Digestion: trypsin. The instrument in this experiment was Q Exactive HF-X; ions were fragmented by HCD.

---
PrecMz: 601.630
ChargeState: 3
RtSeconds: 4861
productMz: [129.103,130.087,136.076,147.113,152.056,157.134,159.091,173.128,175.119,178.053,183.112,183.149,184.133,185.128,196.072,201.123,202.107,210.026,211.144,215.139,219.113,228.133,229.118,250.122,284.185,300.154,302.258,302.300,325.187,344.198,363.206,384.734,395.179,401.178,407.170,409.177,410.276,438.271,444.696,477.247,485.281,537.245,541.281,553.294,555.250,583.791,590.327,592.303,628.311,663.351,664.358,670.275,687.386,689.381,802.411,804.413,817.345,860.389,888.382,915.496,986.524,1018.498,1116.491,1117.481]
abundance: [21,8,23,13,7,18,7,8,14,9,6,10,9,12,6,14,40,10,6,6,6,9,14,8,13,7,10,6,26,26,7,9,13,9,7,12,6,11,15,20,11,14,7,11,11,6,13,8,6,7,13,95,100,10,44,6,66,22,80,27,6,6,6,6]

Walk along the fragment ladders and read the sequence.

Charge 3+ and m/z 601.630 put the neutral mass of the precursor at 1801.868 Da.

Here is the y series, read from the C-terminus and starting from water plus a proton (19.018):
y1 147.113: +128.095 = K
y2 250.122: +103.009 = C
y3 363.206: +113.084 = L/I
y4 477.247: +114.041 = N
y5 590.327: +113.080 = L/I
y6 687.386: +97.059 = P
y7 802.411: +115.025 = D
y8 915.496: +113.085 = L/I
y9 986.524: +71.028 = A
What remains between the final y ion and the whole peptide (MH+)? 816.35 = a stretch that the mass alone does not identify

Beginning at a proton (1.007), read the b ions from the N-terminus:
b 401.178: +400.171 = a stretch that the mass alone does not identify
b 555.250: +154.072 = tentatively G + P, order unknown
b 670.275: +115.025 = D
b 817.345: +147.070 = F
b 888.382: +71.037 = A
b 1116.491: +228.109 = tentatively D + L/I, or E + V, or M + P, order unknown

Together the steps give <gap 400.171><gap 154.072>DFALDPLNLCK, with each open stretch written as its mass. Leu and Ile weigh the same, so both are written L.

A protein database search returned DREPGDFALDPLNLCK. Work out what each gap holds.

The gap of 400.171 is DRE, calculated 400.171.
The gap of 154.072 is PG, calculated 154.074.
Whole peptide: calculated 1801.867 Da, measured 1801.868.

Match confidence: confident, 99%
Assignments: y1 147.113; y2 250.122; y3 363.206; y4 477.247; y5 590.327; y6 687.386; y6++ 344.198; y7 802.411; y8 915.496; y9 986.524; b3 401.178; b5 555.250; b6 670.275; b7 817.345; b7++ 409.177; b8 888.382; b8++ 444.696; b10 1116.491; y1-H2O 129.103; y1-NH3 130.087; b5-H2O 537.245; a8 860.389; internal AL-CO 157.134; internal PL-CO 183.149; internal AL 185.128; internal LD-CO 201.123; internal PL 211.144; internal FA 219.113; internal LN 228.133; internal LD 229.118; internal ALD 300.154; internal PLN 325.187; internal PLNL 438.271; internal PLNLC 541.281